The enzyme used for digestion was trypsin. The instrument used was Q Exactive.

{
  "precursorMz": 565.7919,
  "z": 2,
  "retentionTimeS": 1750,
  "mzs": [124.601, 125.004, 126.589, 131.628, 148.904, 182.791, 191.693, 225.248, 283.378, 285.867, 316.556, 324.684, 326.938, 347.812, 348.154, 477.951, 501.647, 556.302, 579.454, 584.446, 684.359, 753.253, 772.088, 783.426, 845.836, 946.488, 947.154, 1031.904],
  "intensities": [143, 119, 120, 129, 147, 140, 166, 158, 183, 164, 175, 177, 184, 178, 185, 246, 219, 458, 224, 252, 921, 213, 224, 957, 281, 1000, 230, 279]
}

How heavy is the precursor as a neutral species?
1129.569 Da [(m/z − 1.00728) × 2].

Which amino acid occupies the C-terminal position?
Residue: arginine (R).

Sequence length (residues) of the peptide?
It has 9 residues.

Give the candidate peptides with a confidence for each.
SPYVQHMLR (99%)

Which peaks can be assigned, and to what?
y4 = 556.302, y5 = 684.359, y6 = 783.426, y7 = 946.488, b3 = 348.154

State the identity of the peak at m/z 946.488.
The ion at m/z 946.488 is y7, corresponding to the last 7 residues (YVQHMLR), charge 1+.

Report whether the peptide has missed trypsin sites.
There are none.

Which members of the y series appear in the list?
y4, y5, y6 and y7.